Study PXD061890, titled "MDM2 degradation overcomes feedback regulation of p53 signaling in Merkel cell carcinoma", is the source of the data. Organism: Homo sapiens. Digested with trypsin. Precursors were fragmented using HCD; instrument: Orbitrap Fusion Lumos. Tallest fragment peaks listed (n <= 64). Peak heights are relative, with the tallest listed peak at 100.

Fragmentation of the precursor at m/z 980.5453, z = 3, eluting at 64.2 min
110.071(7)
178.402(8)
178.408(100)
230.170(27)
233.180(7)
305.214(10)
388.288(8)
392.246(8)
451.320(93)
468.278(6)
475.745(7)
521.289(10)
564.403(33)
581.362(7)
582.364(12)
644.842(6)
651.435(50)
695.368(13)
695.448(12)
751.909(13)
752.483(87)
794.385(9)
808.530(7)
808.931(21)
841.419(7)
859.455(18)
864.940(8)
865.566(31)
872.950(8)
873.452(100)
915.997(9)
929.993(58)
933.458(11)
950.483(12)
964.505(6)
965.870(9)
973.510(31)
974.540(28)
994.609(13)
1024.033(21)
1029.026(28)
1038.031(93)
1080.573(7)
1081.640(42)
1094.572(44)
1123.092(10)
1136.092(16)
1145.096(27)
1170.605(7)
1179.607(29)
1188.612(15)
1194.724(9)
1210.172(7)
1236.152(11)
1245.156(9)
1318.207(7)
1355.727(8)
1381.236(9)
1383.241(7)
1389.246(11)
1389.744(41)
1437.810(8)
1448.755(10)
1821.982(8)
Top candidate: [+304.2071]-SESGERPQITINEISEITSIK[+304.2071]
Confidence in the match: almost certain, 99%
PTMs: a TMTpro tag on the N-terminus and a TMTpro tag on K21
Molecular formula: C114[13C]14H217N29[15N]4O44
Theoretical neutral mass: 2938.6108 Da
Mass error: +1.1 ppm
Explained intensity: 72%
Bond coverage: 16 of 20
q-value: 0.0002
Source protein: Histone acetyltransferase KAT5 (KAT5, Q92993)
Precursor neutral mass: 2938.614 Da
Interpreted peaks:
ion	m/z
tag ion	305.21
b1	392.25
y1	451.32
b6++	475.75
b2	521.29
y2	564.40
b9++	644.84
y3	651.44
b10++	695.37
b11++	751.91
y4	752.48
b5	794.39
b12++	808.93
b13-NH3++	864.94
y5	865.57
b13++	873.45
b14++	929.99
b6-NH3	933.46
b6	950.48
b15-H2O++	964.51
b15++	973.51
p-H2O+++	974.54
y6	994.61
b16-H2O++	1029.03
b16++	1038.03
y7	1081.64
b17++	1094.57
b18-H2O++	1136.09
b18++	1145.10
b19-H2O++	1179.61
b19++	1188.61
y8	1194.72
y19++	1210.17
b20-H2O++	1236.15
b20++	1245.16
y10	1437.81